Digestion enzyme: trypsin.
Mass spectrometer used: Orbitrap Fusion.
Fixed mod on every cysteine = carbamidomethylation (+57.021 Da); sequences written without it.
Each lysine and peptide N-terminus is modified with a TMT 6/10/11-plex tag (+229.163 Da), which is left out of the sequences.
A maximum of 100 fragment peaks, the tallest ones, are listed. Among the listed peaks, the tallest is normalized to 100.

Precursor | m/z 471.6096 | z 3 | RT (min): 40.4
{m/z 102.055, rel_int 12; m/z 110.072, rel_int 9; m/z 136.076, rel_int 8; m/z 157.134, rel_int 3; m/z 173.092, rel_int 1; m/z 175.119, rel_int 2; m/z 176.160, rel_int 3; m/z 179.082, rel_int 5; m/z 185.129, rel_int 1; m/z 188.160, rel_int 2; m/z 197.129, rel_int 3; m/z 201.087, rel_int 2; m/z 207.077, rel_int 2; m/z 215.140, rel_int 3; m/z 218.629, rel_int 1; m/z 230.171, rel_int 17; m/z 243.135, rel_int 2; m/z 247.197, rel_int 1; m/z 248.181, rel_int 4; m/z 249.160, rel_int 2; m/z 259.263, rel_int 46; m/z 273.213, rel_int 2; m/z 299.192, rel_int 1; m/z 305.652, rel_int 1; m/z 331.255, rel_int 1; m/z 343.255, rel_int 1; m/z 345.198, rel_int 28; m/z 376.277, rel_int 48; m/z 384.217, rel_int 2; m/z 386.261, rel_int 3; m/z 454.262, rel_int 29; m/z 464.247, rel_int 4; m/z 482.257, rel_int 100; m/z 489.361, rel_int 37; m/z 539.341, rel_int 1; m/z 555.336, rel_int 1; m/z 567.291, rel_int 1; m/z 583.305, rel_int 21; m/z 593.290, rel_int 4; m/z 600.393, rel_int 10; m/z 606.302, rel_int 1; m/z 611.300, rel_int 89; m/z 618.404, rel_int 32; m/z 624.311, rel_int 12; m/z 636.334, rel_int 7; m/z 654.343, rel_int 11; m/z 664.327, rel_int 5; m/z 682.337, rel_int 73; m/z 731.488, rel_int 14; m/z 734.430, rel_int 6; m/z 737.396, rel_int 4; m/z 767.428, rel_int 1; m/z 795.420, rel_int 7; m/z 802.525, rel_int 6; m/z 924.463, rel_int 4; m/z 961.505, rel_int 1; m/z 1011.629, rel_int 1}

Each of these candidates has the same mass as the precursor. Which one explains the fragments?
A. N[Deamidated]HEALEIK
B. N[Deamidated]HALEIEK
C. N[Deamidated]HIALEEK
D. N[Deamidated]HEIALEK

Answer: A
Series b and y, matched ions: 11 for A, 5 for B, 3 for C and 7 for D.

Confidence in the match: almost certain
Annotated peaks: imm(E) (102.06), imm(H) (110.07), int. AL-28 (157.13), int. EA-28 (173.09), int. AL (185.13), int. EA (201.09), int. LE-28 (215.14), intact tag (230.17), int. LE (243.14), b1 (345.20), y1 (376.28), a2 (454.26), b2-18 (464.25), b2 (482.26), y2 (489.36), a3 (583.31), b3-18 (593.29), y3-18 (600.39), b3 (611.30), y3 (618.40), a4 (654.34), b4-18 (664.33), b4 (682.34), y4 (731.49), a5 (767.43), b5 (795.42), y5 (802.53), b6 (924.46)